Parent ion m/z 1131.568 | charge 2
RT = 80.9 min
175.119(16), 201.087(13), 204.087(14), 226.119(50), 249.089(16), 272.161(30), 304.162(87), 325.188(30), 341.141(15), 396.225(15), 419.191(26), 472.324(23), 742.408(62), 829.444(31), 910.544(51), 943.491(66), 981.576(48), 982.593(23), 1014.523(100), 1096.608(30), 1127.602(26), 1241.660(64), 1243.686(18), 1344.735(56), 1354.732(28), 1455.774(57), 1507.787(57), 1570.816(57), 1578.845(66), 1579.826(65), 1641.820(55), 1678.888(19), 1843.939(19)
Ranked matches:
1. SAIM(ox)TTADTLNLANSPILDER [secure]
Modified residues: oxidation on M4; Calculated mass: 2261.1209 Da; Intensity explained: 55%; Measured neutral mass: 2261.121 Da; Residues whose order the peaks leave open: S1-I3, P16-L18
Ions assigned:
y1: 175.119
internal M(ox)T: 249.089
b3: 272.161
y2: 304.162
b4: 419.191
y6: 742.408
y7: 829.444
y8: 943.491
y9: 1014.523
y10: 1127.602
y11: 1241.660
y12: 1354.732
y13: 1455.774
y14: 1570.816
y15: 1641.820
b18: 1843.939

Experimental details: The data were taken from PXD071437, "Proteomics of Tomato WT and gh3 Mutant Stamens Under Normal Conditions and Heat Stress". Sample species: Solanum lycopersicum. The protease here was trypsin. Spectra from Q Exactive.